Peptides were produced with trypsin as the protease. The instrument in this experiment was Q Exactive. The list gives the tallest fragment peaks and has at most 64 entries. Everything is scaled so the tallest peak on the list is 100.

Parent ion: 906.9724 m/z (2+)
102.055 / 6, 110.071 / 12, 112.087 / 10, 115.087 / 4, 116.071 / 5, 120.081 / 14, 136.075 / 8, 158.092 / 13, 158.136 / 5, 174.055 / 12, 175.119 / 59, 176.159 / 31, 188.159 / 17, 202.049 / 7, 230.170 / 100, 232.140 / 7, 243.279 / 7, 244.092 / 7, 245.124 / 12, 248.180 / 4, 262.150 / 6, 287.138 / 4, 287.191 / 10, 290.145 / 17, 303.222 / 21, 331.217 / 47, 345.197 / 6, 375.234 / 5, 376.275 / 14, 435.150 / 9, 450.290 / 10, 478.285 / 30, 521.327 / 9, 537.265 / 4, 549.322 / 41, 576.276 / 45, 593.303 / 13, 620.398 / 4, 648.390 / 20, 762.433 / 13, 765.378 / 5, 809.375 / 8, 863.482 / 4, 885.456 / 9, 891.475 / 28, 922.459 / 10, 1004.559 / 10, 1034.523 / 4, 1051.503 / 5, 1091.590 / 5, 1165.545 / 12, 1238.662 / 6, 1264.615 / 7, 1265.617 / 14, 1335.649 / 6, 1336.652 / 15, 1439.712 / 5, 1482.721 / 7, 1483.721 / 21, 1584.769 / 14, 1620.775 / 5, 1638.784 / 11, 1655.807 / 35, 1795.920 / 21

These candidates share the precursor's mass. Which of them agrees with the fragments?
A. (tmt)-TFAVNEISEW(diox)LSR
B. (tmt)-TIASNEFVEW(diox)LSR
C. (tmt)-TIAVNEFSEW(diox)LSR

A fits best. b and y ions matched to peaks: 19 for A, 7 for B and 9 for C.

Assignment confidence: fairly confident
Labelled peaks: 175.119 y1; 262.150 y2; 375.234 y3; 593.303 y4; 809.375 y6; 922.459 y7; 1051.503 y8; 1165.545 y9; 1264.615 y10; 1335.649 y11; 1482.721 y12; 331.217 b1; 478.285 b2; 549.322 b3; 648.390 b4; 762.433 b5; 891.475 b6; 1004.559 b7; 1091.590 b8; 158.092 y1-NH3; 245.124 y2-NH3; 576.276 y4-NH3; 303.222 a1; 450.290 a2; 521.327 a3; 620.398 a4; 863.482 a6; 244.092 int NE; 435.150 int SEW(diox); 102.055 E immonium; 112.087 R-NH3 immonium; 120.081 F immonium; 230.170 whole tag